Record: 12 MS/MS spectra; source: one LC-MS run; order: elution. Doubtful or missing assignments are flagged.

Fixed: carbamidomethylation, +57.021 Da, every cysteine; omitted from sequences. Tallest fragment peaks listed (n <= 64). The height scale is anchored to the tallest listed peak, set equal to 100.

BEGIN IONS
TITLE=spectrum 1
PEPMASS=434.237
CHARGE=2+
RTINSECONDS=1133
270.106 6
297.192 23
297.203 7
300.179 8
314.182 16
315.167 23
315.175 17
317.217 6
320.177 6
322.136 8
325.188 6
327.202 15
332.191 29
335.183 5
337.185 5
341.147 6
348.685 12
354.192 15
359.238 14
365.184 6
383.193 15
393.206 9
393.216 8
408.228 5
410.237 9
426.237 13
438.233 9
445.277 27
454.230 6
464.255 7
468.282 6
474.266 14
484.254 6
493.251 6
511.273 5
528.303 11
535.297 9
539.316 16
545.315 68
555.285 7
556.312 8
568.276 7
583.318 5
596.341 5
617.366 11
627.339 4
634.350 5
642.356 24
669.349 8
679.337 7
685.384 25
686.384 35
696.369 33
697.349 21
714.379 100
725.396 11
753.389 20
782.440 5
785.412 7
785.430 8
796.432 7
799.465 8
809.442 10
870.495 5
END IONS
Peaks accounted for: y(3) +ALR (359.238); y(4) +D (474.266); y(6) +PA (642.356); y(7) +T[Dehydrated] (725.396); y(8) +A (796.432); y(7)-H2O²⁺ (354.192)
Proposed sequence: AAT[Dehydrated]PADALR (moderate, 75%)
Observed mass: 866.459 Da

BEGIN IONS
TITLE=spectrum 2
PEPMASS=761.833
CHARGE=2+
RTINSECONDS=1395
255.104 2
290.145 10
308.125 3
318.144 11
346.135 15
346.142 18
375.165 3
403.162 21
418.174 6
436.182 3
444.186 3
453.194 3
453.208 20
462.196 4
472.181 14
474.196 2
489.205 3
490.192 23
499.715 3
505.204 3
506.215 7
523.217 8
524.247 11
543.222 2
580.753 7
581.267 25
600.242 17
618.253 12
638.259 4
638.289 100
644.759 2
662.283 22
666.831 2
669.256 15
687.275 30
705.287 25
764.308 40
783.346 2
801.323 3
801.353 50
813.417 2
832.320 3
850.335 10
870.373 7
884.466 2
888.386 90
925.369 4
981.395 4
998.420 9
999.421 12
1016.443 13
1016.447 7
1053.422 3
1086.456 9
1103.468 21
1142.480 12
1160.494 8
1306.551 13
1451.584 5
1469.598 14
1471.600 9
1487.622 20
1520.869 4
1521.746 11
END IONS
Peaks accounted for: y(2) +DR (290.145); y(3) +Y (453.208); y(4) +A (524.247); y(5) +G (581.267); y(6) +G (638.289); y(7) +Y (801.353); y(8) +S (888.386); y(9) +Q (1016.443); y(10) +S (1103.468); y(11) +G (1160.494); y(11)²⁺ (580.753); y(12)²⁺ +Y (662.283); b(10) (999.421); y(3)-NH3 (436.182); y(7)-H2O (783.346); y(8)-H2O (870.373); y(9)-H2O²⁺ (499.715); y(10)-NH3 (1086.456); y(11)-H2O (1142.480); b(3)-NH3 (346.142); b(4)-NH3 (403.162); b(5)-H2O (489.205); b(5)-NH3 (490.192); b(6)-NH3 (618.253); b(7)-NH3 (705.287); b(9)-NH3 (925.369); b(11)-NH3 (1053.422); int(YGS) (308.125)
Proposed sequence: QAYGSQSYGGAYDR (very strong, 99%)
Chemical formula: C65H91N19O24
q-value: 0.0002
Observed mass: 1521.651 Da

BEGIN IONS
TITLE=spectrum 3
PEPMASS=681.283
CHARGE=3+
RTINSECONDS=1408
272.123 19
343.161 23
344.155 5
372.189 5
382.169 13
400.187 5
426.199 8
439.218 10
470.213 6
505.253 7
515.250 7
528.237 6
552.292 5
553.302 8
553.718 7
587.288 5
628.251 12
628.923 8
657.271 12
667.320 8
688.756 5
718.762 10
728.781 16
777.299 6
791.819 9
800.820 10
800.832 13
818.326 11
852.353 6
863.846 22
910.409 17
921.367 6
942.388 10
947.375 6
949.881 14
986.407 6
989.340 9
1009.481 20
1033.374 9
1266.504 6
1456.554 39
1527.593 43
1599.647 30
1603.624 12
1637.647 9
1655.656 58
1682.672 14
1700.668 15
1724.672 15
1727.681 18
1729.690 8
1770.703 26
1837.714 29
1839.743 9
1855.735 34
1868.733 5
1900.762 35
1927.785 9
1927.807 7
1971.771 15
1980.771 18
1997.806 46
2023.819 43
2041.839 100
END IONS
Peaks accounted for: y(3) +YEK (439.218); y(4) +L (552.292); y(5) +D (667.320); y(8) +GAD (910.409); y(9) +V (1009.481); y(9)²⁺ (505.253); y(13) (1456.554); y(13)²⁺ (728.781); y(14) +A (1527.593); y(17) +ATA (1770.703); b(3) +AAE (272.123); b(4) +A (343.161); b(6) +TA (515.250); b(11) (1033.374); b(17) (1603.624); y(16)-NH3 (1682.672); b(5)-H2O (426.199); precursor (2041.839)
Proposed sequence: AAEATAAGAEHVGADDLYEK, carrying an iron(III) ion in place of three protons (+52.911 Da) at an undetermined site (weak, 40%)
Observed mass: 2040.827 Da

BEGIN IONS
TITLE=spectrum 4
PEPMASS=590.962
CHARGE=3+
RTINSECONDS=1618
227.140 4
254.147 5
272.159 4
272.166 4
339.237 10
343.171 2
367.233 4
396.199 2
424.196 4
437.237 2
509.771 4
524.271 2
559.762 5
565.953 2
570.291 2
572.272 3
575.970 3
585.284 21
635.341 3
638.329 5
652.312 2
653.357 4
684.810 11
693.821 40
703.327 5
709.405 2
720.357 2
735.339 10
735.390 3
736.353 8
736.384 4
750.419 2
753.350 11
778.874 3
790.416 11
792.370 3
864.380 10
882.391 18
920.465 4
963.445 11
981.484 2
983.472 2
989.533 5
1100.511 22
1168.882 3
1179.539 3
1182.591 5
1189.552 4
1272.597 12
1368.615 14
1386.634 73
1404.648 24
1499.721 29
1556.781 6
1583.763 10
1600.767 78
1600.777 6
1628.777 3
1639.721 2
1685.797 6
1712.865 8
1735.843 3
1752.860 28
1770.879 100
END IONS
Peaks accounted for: y(6) (753.350); y(7) +E (882.391); y(9)²⁺ +HV (559.762); y(10) +A (1189.552); y(11) +T[Dehydrated] (1272.597); y(12) +N (1386.634); y(12)²⁺ (693.821); y(13) +I (1499.721); y(14) +T (1600.767); b(3) +GIT (272.159); b(7) (653.357); b(8) +H (790.416); b(10)²⁺ +VE (509.771); y(3)-NH3 (343.171); y(5)-H2O (572.272); y(6)-H2O (735.339); y(7)-H2O (864.380); y(8)-H2O (963.445); y(9)-H2O (1100.511); y(12)-H2O (1368.615); y(12)-H2O²⁺ (684.810); y(14)-NH3²⁺ (792.370); b(3)-H2O (254.147); b(4)-H2O (367.233); b(7)-H2O (635.341); precursor-NH3³⁺ (585.284); precursor (1770.879)
Proposed sequence: GITINT[Dehydrated]AHVEYETANR (strong, 90%)
Chemical formula: C76H119N23O26
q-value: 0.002
Observed mass: 1769.864 Da

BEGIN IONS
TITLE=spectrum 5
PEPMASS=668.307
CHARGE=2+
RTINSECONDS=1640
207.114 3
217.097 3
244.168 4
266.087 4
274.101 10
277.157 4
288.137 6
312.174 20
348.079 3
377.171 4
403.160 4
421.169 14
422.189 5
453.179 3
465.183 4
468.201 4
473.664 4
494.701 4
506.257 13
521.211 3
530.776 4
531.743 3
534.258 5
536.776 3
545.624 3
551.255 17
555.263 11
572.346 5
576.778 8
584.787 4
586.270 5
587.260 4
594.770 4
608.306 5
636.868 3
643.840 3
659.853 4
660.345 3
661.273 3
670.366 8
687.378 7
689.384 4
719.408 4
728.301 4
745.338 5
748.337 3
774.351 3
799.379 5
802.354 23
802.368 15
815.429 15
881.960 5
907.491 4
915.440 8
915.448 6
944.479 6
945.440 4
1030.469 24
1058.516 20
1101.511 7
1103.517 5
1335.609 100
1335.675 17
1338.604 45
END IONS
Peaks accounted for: y(2) +HR (312.174); y(4) +QD (555.263); y(5) +W[Trp->Kynurenin] (745.338); y(6) +G (802.354); y(7) +L (915.440); y(8) +D (1030.469); y(9) +A (1101.511); y(9)²⁺ (551.255); y(10)²⁺ +S (594.770); b(4) (421.169); b(5) +L (534.258); y(5)-NH3 (728.301); b(2)-H2O (217.097); b(3)-H2O (288.137); b(4)-H2O (403.160); a(2) (207.114); a(5) (506.257); precursor (1335.609); int(SAD) (274.101)
Proposed sequence: FSADLGW[Trp->Kynurenin]QDHR (strong, 90%)
Chemical formula: C58H82N18O19
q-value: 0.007
Observed mass: 1334.599 Da

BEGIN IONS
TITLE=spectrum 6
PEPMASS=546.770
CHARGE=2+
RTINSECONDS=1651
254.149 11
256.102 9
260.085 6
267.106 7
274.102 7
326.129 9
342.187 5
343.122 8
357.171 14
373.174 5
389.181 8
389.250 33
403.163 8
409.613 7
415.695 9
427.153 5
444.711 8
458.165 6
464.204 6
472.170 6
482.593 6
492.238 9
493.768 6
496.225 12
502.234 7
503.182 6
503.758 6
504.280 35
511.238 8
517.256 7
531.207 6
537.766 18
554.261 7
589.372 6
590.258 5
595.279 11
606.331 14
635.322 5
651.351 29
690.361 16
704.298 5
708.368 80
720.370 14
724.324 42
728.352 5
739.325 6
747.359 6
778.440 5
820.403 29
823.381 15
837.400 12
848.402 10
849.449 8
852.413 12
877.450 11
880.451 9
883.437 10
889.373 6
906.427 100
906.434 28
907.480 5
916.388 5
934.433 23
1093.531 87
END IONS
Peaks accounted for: y(3) +TLR (389.250); y(4) +D (504.280); y(5) +F (651.351); y(6) +G (708.368); y(7) +E (837.400); y(8) +S[Dehydrated] (906.434); b(7) (704.298); y(6)-H2O (690.361); y(8)-H2O²⁺ (444.711); precursor-H2O²⁺ (537.766); int(S[Dehydrated]EGF) (403.163)
Proposed sequence: SVS[Dehydrated]EGFDTLR (moderate, 75%) or S[Dehydrated]VSEGFDTLR (very weak, 10%)
Positional isomers that this scan does not fully resolve.
Observed mass: 1091.525 Da

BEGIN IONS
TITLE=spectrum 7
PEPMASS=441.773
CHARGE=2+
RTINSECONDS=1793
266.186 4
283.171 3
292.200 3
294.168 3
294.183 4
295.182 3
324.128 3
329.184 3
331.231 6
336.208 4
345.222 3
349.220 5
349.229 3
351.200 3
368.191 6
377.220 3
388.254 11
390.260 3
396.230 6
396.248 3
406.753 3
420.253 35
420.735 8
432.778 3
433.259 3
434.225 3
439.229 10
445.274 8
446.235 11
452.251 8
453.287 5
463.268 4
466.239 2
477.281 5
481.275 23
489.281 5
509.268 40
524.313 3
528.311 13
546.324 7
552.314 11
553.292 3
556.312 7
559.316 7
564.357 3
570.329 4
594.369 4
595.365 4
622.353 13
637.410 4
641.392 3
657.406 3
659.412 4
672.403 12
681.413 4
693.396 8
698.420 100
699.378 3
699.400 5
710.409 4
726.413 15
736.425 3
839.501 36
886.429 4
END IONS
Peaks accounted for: no ion series assigned
Proposed sequence: unknown
Observed mass: 881.531 Da

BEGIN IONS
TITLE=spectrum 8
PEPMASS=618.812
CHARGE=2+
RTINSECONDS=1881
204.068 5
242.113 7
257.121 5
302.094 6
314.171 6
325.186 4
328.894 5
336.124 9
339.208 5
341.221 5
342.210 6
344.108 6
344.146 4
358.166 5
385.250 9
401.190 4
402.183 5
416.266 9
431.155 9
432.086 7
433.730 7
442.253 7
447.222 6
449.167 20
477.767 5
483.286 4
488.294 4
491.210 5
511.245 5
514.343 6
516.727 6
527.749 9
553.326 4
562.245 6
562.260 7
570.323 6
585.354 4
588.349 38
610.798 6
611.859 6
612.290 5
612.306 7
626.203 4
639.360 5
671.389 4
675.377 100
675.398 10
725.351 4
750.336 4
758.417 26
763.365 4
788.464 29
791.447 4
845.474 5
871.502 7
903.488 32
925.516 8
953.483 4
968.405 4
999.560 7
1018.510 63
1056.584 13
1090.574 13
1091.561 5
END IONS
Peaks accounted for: y(3) +IQR (416.266); y(5) +TA (588.349); y(6) +S (675.377); y(7) +L (788.464); y(8) +D (903.488); y(9) +D (1018.510); b(4) (449.167); b(5) +L (562.245); b(7) +ST (750.336); b(4)-H2O (431.155); int(DDL) (344.146)
Proposed sequence: FADDLSTAIQR (very strong, 99%)
Chemical formula: C53H85N15O19
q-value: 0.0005
Observed mass: 1235.609 Da

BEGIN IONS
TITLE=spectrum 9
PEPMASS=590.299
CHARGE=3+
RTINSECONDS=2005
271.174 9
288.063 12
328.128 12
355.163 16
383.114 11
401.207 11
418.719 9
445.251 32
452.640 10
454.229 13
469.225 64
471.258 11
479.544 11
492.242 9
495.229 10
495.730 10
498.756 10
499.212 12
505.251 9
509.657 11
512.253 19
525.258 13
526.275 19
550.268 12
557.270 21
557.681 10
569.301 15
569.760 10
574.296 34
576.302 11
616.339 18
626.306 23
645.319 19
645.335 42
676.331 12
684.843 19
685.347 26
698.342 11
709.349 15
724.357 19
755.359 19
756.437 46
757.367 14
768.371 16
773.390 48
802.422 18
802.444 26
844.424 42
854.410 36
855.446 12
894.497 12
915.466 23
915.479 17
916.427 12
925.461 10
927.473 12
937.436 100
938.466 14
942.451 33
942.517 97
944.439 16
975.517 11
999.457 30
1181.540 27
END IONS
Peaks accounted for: y(4) (445.251); y(5) +E (574.296); y(6) +A (645.335); y(7) +Q (773.390); y(8) +A (844.424); y(9) +A (915.466); y(13)²⁺ (684.843); b(4) (401.207); b(7) +PEQ (755.359); b(8) +V (854.410); b(9) +A (925.461); y(5)-NH3 (557.270); y(10)-H2O²⁺ (498.756); y(13)-NH3²⁺ (676.331); int(PEQ) (355.163); int(PEQV) (454.229); y(13)²⁺ 13C (685.347)
Proposed sequence: ADLTPEQVAAQAEAAQR (very strong, 99%)
Chemical formula: C73H121N23O28
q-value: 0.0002
Observed mass: 1767.875 Da

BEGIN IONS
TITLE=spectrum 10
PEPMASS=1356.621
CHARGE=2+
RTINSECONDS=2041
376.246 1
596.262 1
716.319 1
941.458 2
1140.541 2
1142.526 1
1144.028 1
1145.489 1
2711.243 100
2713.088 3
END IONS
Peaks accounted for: y(8) (941.458); y(11) +AAG (1140.541); y(23)²⁺ (1142.526); b(11) (1145.489); b(6)-H2O (596.262)
Proposed sequence: VDVN[Deamidated]QGTTDVDSPTAAAAGGTMNYVTR (weak, 50%) or VDVNQ[Deamidated]GTTDVDSPTAAAAGGTMNYVTR (very weak, 5%)
Positional isomers that this scan does not fully resolve.
Observed mass: 2711.227 Da

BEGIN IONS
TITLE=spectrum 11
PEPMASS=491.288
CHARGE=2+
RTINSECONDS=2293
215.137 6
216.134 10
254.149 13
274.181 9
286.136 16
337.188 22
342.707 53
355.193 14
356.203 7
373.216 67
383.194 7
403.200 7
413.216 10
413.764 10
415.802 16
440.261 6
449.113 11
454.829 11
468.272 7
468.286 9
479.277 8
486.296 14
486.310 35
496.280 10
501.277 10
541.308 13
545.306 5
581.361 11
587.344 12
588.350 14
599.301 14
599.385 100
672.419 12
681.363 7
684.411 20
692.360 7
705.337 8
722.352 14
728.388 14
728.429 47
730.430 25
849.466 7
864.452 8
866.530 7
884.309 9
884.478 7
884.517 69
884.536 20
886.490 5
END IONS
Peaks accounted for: y(3) +TPR (373.216); y(4) +L (486.310); y(5) +I (599.385); y(6) +E (728.429); y(8) +GV (884.517); b(3) +PGV (254.149); b(4) +E (383.194); b(5) +I (496.280); y(4)-H2O (468.286); y(6)-NH3²⁺ (356.203); int(LT) (215.137)
Proposed sequence: PGVEILTPR (very strong, 99%)
Chemical formula: C44H76N12O13
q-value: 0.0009
Observed mass: 980.561 Da

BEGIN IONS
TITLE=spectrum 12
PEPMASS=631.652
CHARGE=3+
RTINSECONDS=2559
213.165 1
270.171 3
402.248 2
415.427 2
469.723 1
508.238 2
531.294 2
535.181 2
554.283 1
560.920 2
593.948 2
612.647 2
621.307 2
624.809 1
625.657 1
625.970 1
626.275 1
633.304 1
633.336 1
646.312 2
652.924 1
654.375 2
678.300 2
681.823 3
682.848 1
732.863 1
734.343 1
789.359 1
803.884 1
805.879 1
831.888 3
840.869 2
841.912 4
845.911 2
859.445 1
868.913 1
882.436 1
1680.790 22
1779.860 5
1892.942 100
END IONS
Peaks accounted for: y(4) (402.248); y(5) +E (531.294); y(6) +D (646.312); y(13)²⁺ (734.343); y(16) +GGV (1680.790); y(17) +V (1779.860); y(16)-H2O²⁺ (831.888); precursor (1892.942)
Proposed sequence: IVGGVLDQTNVLDEAGVR with a calcium ion in place of two protons (+37.947 Da); the site is not settled (weak, 40%)
Observed mass: 1891.934 Da

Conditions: Sample organism: Caulobacter vibrioides NA1000. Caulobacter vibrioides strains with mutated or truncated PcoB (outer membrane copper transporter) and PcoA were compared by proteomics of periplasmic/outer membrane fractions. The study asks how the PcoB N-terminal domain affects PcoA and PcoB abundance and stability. Sample conditions: strain: NA1000; medium: PYE. Digestion: trypsin. The instrument in this experiment was timsTOF Pro.